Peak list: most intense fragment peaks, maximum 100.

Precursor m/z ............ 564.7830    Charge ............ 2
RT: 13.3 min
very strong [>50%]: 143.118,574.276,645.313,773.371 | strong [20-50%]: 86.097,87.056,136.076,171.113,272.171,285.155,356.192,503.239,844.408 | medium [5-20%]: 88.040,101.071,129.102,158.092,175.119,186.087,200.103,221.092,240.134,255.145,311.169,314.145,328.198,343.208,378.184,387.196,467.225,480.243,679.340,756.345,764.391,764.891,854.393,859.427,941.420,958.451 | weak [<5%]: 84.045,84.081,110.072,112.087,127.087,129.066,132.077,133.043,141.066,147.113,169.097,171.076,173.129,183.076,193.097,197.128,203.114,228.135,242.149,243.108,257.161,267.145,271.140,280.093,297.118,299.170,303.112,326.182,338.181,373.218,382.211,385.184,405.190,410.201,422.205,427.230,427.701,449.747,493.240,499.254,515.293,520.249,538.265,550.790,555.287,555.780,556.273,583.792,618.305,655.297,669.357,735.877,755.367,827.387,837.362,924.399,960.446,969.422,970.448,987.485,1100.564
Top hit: GLNAQAAC[Carbamidomethyl]APR (confident)
Share of listed intensity explained: 76%
Backbone bonds with an ion: 9 of 10
Residues whose order the peaks leave open: G1-L2
Annotated peaks: 645.313 is y6, 773.371 is y7, 143.118 is a2, 574.276 is y5, 86.097 is imm. L/I, 285.155 is b3, 844.408 is y8, 171.113 is b2, 87.056 is imm. N, 503.239 is y4, 272.171 is y2, 356.192 is b4, 958.451 is y9, 186.087 is internal NA, 343.208 is y3, 158.092 is y1-17, 175.119 is y1, 756.345 is y7-17, 101.071 is imm. Q, 255.145 is y2-17, 314.145 is internal NAQ, 328.198 is a4, 467.225 is b5-17, 200.103 is internal AQ, 941.420 is y9-17, 556.273 is precursor-17^2+, 84.045 is imm. Q-17, 228.135 is internal LN, 538.265 is b6-17, 385.184 is internal NAQA, 326.182 is y3-17, 555.287 is b6, 338.181 is b4-18, 271.140 is internal AQA, 555.780 is precursor-18^2+, 427.230 is internal LNAQ, 169.097 is internal AP, 112.087 is imm. R-17, 827.387 is y8-17, 303.112 is internal AAC[Carbamidomethyl], 133.043 is imm. C(cam), 299.170 is internal LNA, 257.161 is a3, 267.145 is b3-18

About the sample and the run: Sample: Homo sapiens. Sample conditions: run type: fraction series; strain: Hep3B; material: cells; health: hepatocellular carcinoma; method: Q Exactive, data-dependent LC-MS/MS; fraction: fraction 23. The method of fragmentation was HCD.